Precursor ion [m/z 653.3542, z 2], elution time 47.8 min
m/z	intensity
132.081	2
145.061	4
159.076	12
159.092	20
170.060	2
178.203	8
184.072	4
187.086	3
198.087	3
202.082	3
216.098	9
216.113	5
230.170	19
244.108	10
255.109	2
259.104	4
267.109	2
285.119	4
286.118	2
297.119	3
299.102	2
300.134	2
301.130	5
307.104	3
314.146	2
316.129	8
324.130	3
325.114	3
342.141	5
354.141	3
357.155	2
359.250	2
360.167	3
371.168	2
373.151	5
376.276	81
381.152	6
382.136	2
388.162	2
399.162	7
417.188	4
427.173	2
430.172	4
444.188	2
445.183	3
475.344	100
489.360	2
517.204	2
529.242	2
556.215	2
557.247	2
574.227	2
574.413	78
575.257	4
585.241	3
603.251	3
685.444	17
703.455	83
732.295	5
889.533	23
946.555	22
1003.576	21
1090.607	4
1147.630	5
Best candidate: SAGSGGWEVVK(+229.16), probability 0.99
Molecular formula: C55[13C]4H93N14[15N]O18 | Theoretical neutral mass: 1304.6928 Da | Precursor error: +0.8 ppm | Matched intensity: 87% | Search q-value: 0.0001 | Species: Mus musculus | Observed mass: 1304.694 Da | Residues whose order the peaks leave open: S1-A2
Interpreted peaks:
145.06 int GS
159.08 b2
159.09 immonium W
184.07 int GSG-18
198.09 b3-18
202.08 int GSG
216.10 b3
216.11 int GW-28
230.17 tag ion
244.11 int GW
259.10 int GSGG
285.12 b4-18
301.13 int GGW
316.13 int WE
342.14 b5-18
359.25 y1-17
373.15 int GWE
376.28 y1
388.16 int SGGW
399.16 b6-18
430.17 int GGWE
475.34 y2
574.41 y3
575.26 a7
585.24 b7-18
603.25 b7
685.44 y4-18
703.46 y4
732.30 b8
889.53 y5
946.56 y6
1003.58 y7
1090.61 y8
1147.63 y9

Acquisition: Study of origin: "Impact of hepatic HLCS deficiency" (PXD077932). The sample under study is from Mus musculus. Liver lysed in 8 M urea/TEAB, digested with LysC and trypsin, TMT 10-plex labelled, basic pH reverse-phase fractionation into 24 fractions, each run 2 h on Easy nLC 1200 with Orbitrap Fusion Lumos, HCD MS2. Recorded for this sample: run type: fraction series; material: liver; genotype: Hlcs floxed; time: 24 h fasted; tmt mix: eGFP-injected control and iCre-injected Hlcs liver knockout; fraction: 19. For digestion, trypsin was used. The measurements used Orbitrap Fusion Lumos as the mass spectrometer and HCD for fragmentation.